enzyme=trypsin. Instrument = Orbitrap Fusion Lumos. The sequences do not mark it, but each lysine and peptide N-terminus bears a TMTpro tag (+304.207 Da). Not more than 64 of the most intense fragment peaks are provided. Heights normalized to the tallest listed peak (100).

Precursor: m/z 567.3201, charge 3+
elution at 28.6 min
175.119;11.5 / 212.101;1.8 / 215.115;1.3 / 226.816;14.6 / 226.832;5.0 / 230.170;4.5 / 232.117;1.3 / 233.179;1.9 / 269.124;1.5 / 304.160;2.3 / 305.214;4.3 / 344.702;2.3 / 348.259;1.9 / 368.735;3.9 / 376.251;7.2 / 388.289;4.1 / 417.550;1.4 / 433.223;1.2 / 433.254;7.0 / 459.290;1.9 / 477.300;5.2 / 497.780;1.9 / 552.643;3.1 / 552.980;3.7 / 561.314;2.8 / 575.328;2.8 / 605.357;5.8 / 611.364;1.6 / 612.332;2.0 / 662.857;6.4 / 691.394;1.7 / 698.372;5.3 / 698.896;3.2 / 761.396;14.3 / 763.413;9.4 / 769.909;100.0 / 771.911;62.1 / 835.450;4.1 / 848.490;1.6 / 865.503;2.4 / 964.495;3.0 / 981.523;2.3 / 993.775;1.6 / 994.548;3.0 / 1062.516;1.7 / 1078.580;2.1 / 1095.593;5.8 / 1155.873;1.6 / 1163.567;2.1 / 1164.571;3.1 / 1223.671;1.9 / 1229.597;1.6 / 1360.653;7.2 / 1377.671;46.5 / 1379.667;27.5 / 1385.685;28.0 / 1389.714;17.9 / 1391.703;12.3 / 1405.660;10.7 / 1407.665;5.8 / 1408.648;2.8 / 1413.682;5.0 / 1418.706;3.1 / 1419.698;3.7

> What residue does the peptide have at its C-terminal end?
The residue is arginine (R).

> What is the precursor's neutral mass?
1698.938 Da, the result of (m/z minus 1.00728) times 3.

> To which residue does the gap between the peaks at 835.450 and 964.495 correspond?
Gap 129.045: glutamate (E), residue mass 129.043.

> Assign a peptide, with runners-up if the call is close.
#1 ATQTEEKER [99%]

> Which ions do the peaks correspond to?
175.12 y1, 763.41 b8²⁺, 376.25 b1, 433.25 y4²⁺, 662.86 y8²⁺, 605.36 b3, 1095.59 y6, 477.30 b2, 305.21 cleaved tag, 835.45 b5, 368.74 y3²⁺, 698.90 b7²⁺, 994.55 y5, 964.50 b6, 561.31 p-H2O³⁺, 865.50 y4, 304.16 y2, 1078.58 y6-NH3, 612.33 y7²⁺, 459.29 b2-H2O, 497.78 y5²⁺, 1223.67 y7, 348.26 a1, 848.49 y4-NH3

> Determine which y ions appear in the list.
y1, y2, y3, y4, y5, y6, y7 and y8.

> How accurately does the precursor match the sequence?
The deviation from the calculated m/z of 567.3205 is -0.8 ppm.

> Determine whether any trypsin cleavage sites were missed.
1, located after K7.